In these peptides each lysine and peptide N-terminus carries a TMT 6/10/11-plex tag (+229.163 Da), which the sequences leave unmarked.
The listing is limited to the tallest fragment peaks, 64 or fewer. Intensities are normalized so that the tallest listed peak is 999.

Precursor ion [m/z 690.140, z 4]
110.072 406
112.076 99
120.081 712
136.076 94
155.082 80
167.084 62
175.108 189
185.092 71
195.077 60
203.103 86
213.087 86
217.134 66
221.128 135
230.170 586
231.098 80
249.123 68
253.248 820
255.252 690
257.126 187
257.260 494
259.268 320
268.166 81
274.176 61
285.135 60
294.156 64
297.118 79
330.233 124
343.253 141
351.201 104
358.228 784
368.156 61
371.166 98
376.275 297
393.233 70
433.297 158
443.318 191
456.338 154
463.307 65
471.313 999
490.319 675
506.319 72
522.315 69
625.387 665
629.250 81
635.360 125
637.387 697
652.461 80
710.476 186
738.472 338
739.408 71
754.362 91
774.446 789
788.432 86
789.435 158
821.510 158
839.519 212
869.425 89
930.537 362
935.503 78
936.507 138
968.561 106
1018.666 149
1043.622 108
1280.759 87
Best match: QIPGLTETFENAALIGVHFGGK
Reliability: 0.99
Formula: C121[13C]8H203N29[15N]2O35
Monoisotopic mass: 2756.5267 Da
Intensity explained: 65%
Bonds covered: 13 of 21
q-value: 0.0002
Protein: Tocopherol cyclase (KIW84_050747, A0A9D5ACW0)
Taxon: Pisum sativum
Measured neutral mass: 2756.531 Da
Residues whose order the peaks leave open: P3-G4, T8-L14, G16-V17
Identified fragments:
376.275	y1
433.297	y2
490.319	y3
637.387	y4
774.446	y5
930.537	y7
1043.622	y8
522.315	y8++
358.228	b1
471.313	b2
625.387	b4
738.472	b5
839.519	b6
968.561	b7
821.510	b6-H2O
330.233	a1
443.318	a2
710.476	a5
155.082	int. PG
203.103	int. TE-CO
213.087	int. TE-H2O
221.128	int. TF-CO
231.098	int. TE
249.123	int. TF
257.126	int. NAA
268.166	int. IPG
285.135	int. HF
294.156	int. GVH
110.072	imm H
120.081	imm F
230.170	intact tag

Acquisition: Sample origin: Lathyrus oleraceus subsp. oleraceus. Experimental condition: material: seed protein isolate. For digestion, trypsin was used. Source instrument: Q Exactive.